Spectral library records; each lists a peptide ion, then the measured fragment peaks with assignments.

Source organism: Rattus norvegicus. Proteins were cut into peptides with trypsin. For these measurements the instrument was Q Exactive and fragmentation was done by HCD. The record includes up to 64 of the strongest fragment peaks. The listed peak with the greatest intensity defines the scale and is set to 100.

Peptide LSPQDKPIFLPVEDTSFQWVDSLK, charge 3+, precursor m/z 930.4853
147.03 (14.10), 147.11 (30.13) y1, 159.09 (19.46) immonium W, 169.13 (79.64) internal PV-CO, 173.13 (29.79) a2,
175.12 (18.36), 183.15 (26.56) internal PI-CO, 197.13 (42.85) internal PV, 199.18 (18.70), 201.12 (38.35) b2,
211.14 (33.76) internal PI, 213.09 (14.51), 215.14 (14.09), 226.12 (23.89) internal PQ, 228.13 (15.30),
244.17 (22.40), 249.12 (14.62), 260.20 (20.96) y2, 277.12 (26.03), 300.79 (47.09),
326.17 (39.89) b6-H2O^2, 341.15 (32.50) internal PQD, 347.23 (34.77) y3, 358.21 (28.93) internal PIF, 360.16 (16.11),
363.16 (17.76) internal SFQ, 372.19 (19.74) internal QDK, 390.20 (21.09), 441.20 (38.55) internal PVED, 456.27 (14.71),
462.26 (53.17) y4, 469.24 (45.26) internal PQDK, 542.25 (14.69), 561.32 (28.61) y5, 562.32 (20.00),
628.43 (14.34), 679.38 (14.67) internal PQDKPI, 714.42 (19.70), 747.40 (52.39) y6, 825.90 (24.54) y14^2,
826.44 (48.63), 858.45 (17.02), 875.45 (22.17) y7, 879.50 (20.56) b8, 904.42 (14.72),
939.53 (100.00), 1022.52 (38.18) y8, 1026.56 (52.49) b9, 1109.56 (73.54) y9, 1110.55 (24.45),
1139.63 (50.39), 1210.60 (39.43) y10, 1285.59 (15.83), 1325.64 (47.34) y11, 1371.61 (25.39),
1436.66 (17.69) y12-H2O, 1454.68 (60.21) y12, 1455.66 (50.78), 1456.69 (17.27), 1553.75 (25.05) y13,
1554.73 (18.70), 1650.78 (56.88), 1651.81 (62.16), 1652.79 (22.36)
Probability correct: 99%

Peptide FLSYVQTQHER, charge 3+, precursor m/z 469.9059
143.12 (3.43), 147.11 (7.18), 160.08 (3.30), 171.11 (3.67), 173.13 (8.43) internal LS-CO,
175.12 (29.54) y1, 178.09 (6.80), 201.12 (4.40) internal LS, 212.71 (4.92), 223.11 (100.00) internal SY-CO,
228.13 (11.42) internal VQ, 233.17 (98.40) a2, 234.10 (5.22), 235.14 (14.62) internal YV-CO, 244.17 (4.04),
251.10 (60.76) internal SY, 261.16 (15.53) b2, 263.14 (2.56) internal YV, 272.17 (2.94), 278.13 (4.33),
300.79 (4.07), 300.82 (3.87), 304.16 (12.18) y2, 323.15 (3.12), 330.18 (3.05) b3-H2O,
332.16 (2.56) internal SYV-H2O, 333.10 (2.57), 339.85 (2.77), 346.18 (3.19), 350.17 (9.21) internal SYV,
371.18 (8.27), 390.69 (3.32) y6-H2O^2, 391.19 (5.15) y6-NH3^2, 399.18 (13.50), 403.92 (2.72),
424.20 (3.30) y3-NH3, 431.71 (4.70), 441.22 (18.26) y3, 449.23 (4.39) y7^2, 552.25 (3.21) y4-NH3,
569.28 (17.59) y4, 574.28 (7.00) y9^2, 625.27 (2.40), 670.33 (54.12) y5, 672.32 (2.80),
764.34 (3.65), 780.38 (6.68) y6-H2O, 781.36 (19.62) y6-NH3, 798.39 (65.61) y6, 798.55 (4.10),
862.42 (3.22), 880.43 (5.35) y7-NH3, 897.45 (40.41) y7, 1060.49 (2.88), 1096.16 (3.04)
Probability correct: 99%